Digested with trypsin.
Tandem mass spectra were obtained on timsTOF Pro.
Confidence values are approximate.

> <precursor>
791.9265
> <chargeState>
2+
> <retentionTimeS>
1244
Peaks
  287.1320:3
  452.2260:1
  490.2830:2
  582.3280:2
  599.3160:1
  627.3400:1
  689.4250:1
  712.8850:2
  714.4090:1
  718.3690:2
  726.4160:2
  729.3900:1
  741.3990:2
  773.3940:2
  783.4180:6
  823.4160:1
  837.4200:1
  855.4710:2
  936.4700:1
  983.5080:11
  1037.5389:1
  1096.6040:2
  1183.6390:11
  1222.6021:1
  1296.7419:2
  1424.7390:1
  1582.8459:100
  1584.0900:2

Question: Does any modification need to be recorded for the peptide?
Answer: No modification to report.

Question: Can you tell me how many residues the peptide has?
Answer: The peptide is 14 residues long.

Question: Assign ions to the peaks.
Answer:
| m/z | ion |
|---|---|
| 490.28 | y4+ |
| 627.34 | y5+ |
| 726.42 | y6+ |
| 983.51 | y8+ |
| 1096.60 | y9+ |
| 1183.64 | y10+ |
| 712.89 | y12++ |
| 741.40 | y13++ |
| 287.13 | b3+ |
| 729.39 | b7+ |
| 1222.60 | b11+ |
| 582.33 | b6-H2O+ |
| 783.42 | prec-NH3++ |
| 1582.85 | prec+ |

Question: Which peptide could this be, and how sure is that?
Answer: {"TGQLSIEQVHEITK": "near certain"}

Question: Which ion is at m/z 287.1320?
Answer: Assignment for m/z 287.1320: b3+, i.e. the first 3 residues (TGQ), charge 1+.

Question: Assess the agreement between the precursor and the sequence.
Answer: Calculation gives m/z 791.9254, hence an error of +1.4 ppm.

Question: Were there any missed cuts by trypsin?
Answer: None were missed.